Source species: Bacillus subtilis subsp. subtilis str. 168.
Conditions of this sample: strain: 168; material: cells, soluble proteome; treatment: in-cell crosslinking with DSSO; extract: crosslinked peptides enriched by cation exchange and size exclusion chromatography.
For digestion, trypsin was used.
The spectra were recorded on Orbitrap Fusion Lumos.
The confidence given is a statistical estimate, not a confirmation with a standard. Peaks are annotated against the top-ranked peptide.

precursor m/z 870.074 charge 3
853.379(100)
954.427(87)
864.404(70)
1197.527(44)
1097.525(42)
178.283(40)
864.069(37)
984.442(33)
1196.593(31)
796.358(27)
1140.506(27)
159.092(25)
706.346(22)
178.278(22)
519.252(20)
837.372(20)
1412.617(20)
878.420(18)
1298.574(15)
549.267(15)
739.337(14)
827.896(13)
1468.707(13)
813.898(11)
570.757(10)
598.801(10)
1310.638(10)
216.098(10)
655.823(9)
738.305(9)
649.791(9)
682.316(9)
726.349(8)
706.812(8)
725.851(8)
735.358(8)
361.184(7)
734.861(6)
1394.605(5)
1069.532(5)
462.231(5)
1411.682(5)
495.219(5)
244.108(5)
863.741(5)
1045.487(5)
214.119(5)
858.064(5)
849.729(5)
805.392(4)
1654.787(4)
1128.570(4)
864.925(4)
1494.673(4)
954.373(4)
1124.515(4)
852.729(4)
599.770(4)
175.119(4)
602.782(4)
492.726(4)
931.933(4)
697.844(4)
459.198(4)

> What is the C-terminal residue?
Arginine (R).

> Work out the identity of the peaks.
175.12: y1+, 361.18: y3+, 462.23: y4+, 519.25: y5+, 682.32: y6+, 739.34: y7+, 796.36: y8+, 853.38: y9+, 954.43: y10+, 1140.51: y11+, 570.76: y11++, 1197.53: y12+, 1298.57: y13+, 649.79: y13++, 1412.62: y14+, 706.81: y14++, 495.22: b4+, 738.31: b7+, 837.37: b8+, 984.44: b9+, 492.73: b9++, 1097.53: b10+, 549.27: b10++, 1196.59: b11+, 598.80: b11++, 1310.64: b12+, 655.82: b12++, 1411.68: b13+, 706.35: b13++, 1468.71: b14+, 734.86: b14++, 1654.79: b15+, 827.90: b15++, 878.42: b16++, 1045.49: b20++, 1124.52: b22++, 1394.61: y14-H2O+, 1494.67: y15-NH3+, 725.85: b14-H2O++, 726.35: b14-NH3++, 1069.53: a10+, 864.07: precursor-H2O+++, 864.40: precursor-NH3+++, 214.12: internal VN, 216.10: internal NT, 244.11: internal GW, 459.20: internal NTGW, 159.09: imm. W, 735.36: b14++ 13C

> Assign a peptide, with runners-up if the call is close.
IDEHGADVFLVNTGWTGGGYGTGER
Certainty: 0.99

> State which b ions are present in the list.
b4, b7, b8, b9, b10, b11, b12, b13, b14, b15, b16, b20 and b22.